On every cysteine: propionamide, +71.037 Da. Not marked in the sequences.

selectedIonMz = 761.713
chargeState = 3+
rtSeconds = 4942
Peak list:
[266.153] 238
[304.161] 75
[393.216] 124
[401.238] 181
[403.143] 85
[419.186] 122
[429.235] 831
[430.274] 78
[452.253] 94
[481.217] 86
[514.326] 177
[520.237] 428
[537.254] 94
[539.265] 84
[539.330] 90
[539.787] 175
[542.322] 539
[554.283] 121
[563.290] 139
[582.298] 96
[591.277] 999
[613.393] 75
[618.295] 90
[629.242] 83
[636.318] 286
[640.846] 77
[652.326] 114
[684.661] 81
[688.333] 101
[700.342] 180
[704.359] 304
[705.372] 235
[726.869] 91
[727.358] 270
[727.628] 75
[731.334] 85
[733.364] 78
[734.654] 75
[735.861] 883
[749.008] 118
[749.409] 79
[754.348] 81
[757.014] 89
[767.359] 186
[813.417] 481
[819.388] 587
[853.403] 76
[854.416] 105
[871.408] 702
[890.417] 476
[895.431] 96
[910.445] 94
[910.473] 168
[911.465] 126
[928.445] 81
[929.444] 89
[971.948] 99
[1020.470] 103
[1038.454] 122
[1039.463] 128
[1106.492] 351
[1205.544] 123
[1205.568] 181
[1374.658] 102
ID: LSVEIPCPPAVSEADLATDER, 0.99
Matched intensity: 66%
Labelled peaks:
ion	m/z
y2	304.161
y3	419.186
y4	520.237
y5	591.277
y6	704.359
y7	819.388
y8	890.417
y10	1106.492
y11	1205.568
y14²⁺	735.861
y16²⁺	871.408
b4	429.235
b5	542.322
b7	813.417
b8	910.473
y14-NH3²⁺	727.358
a4	401.238
a5	514.326
internal PPA	266.153
internal PPAVS	452.253
internal PCPPA	537.254
internal PCPPAV	636.318

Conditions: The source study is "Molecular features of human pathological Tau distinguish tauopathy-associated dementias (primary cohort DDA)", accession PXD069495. The biological material was derived from Homo sapiens. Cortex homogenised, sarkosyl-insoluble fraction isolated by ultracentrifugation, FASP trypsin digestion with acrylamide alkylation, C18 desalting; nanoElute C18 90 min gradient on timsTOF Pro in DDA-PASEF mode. Sample details: material: cerebral cortex; clinical group: Alzheimer disease; extract: sarkosyl-insoluble fraction. Peptides were produced with trypsin as the protease. Run on timsTOF Pro.